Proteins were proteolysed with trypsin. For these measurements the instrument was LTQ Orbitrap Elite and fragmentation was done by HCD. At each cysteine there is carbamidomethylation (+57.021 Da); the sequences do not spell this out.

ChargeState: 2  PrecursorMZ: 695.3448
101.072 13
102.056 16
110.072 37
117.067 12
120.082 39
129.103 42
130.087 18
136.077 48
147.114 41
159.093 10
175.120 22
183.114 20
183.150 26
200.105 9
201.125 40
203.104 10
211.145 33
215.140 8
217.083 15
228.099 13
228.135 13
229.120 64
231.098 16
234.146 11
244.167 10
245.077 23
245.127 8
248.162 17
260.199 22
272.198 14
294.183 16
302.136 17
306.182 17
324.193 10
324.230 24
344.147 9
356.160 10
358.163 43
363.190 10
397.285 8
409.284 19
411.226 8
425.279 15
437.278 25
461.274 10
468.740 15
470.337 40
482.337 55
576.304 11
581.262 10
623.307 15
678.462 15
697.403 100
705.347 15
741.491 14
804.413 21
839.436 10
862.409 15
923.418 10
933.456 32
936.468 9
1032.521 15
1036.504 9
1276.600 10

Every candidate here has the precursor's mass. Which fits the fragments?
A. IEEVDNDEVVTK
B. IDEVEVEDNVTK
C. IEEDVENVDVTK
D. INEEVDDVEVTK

B, sequence IDEVEVEDNVTK.

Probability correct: 99%
Peak assignments:
m/z 102.056: immonium E
m/z 129.103: y1-18
m/z 130.087: y1-17
m/z 147.114: y1
m/z 201.125: a2
m/z 229.120: b2
m/z 248.162: y2
m/z 344.147: internal-DEV
m/z 358.163: b3
m/z 461.274: y4
m/z 576.304: y5
m/z 705.347: y6
m/z 804.413: y7
m/z 933.456: y8
m/z 1032.521: y9
m/z 1276.600: y11